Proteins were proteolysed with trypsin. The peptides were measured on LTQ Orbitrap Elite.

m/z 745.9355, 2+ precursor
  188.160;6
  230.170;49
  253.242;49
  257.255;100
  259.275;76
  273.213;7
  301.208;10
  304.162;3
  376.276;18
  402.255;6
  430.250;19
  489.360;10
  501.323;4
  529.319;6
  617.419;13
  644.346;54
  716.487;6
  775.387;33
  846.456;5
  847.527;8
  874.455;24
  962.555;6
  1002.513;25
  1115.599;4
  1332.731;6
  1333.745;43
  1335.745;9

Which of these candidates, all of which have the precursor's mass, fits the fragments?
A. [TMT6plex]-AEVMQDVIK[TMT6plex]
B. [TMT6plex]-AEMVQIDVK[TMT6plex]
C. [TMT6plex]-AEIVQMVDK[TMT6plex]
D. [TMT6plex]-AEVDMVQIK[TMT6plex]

(D)
Matched b and y ions stand at 8 for A, 4 for B, 4 for C and 14 for D.

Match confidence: 99%
Fragment assignments: 230.170 (tag ion), 273.213 (a1), 301.208 (b1), 376.276 (y1), 402.255 (a2), 430.250 (b2), 489.360 (y2), 501.323 (a3), 529.319 (b3), 617.419 (y3), 644.346 (b4), 716.487 (y4), 775.387 (b5), 846.456 (a6), 847.527 (y5), 874.455 (b6), 962.555 (y6), 1002.513 (b7), 1115.599 (b8)